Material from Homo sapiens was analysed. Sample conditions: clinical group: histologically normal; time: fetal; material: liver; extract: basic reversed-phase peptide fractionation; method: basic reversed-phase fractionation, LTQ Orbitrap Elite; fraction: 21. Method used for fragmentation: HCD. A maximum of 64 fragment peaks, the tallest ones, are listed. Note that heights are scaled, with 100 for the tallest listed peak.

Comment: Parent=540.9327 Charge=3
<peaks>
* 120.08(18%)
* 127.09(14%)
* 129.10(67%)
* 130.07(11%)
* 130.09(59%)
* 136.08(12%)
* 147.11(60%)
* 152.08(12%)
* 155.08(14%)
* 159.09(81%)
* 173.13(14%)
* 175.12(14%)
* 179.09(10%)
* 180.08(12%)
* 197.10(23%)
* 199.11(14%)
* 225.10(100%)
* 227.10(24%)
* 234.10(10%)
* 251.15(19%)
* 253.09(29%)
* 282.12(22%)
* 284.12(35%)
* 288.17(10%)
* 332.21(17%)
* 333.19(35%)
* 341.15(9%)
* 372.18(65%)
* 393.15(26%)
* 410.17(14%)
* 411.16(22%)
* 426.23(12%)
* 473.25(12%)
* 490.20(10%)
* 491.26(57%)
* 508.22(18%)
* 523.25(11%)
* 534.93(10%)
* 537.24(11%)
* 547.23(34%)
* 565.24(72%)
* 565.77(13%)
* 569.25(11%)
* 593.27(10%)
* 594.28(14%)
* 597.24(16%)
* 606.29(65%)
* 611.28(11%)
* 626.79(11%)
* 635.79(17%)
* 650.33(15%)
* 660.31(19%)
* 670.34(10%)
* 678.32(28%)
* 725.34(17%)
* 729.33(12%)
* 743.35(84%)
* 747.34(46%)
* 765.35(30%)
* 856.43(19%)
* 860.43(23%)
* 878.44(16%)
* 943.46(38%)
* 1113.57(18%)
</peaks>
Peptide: HSGPEGLSIHDGTWK, almost certain
Theoretical neutral mass: 1619.7692 Da
Intensity explained: 84%
Source protein: Saccharopine dehydrogenase-like oxidoreductase (SCCPDH, Q8NBX0)
Residues: 184-198
Species: Homo sapiens
Residues the ladder does not order: H1-S2, P4-E5
Labelled peaks: 127.09 = int(GP-CO) | 129.10 = y1-H2O | 130.09 = y1-NH3 | 147.11 = y1 | 155.08 = int(GP) | 159.09 = imm. W | 197.10 = a2 | 199.11 = int(PE-CO) | 225.10 = b2 | 227.10 = int(PE) | 251.15 = int(IH) | 253.09 = int(HD) | 282.12 = b3 | 284.12 = int(GPE) | 333.19 = y2 | 341.15 = int(GPEG) | 372.18 = y6^2+ | 411.16 = int(HDGT) | 473.25 = y4-H2O | 490.20 = b5-H2O | 491.26 = y4 | 508.22 = b5 | 534.93 = precursor-H2O^3+ | 537.24 = a6 | 547.23 = b6-H2O | 565.24 = b6 | 565.77 = b11^2+ | 594.28 = b12^2+ | 606.29 = y5 | 635.79 = b13-H2O^2+ | 650.33 = a7 | 660.31 = b7-H2O | 670.34 = y12^2+ | 678.32 = b7 | 725.34 = y6-H2O | 743.35 = y6 | 747.34 = b8-H2O | 765.35 = b8 | 856.43 = y7 | 860.43 = b9-H2O | 878.44 = b9 | 943.46 = y8 | 1113.57 = y10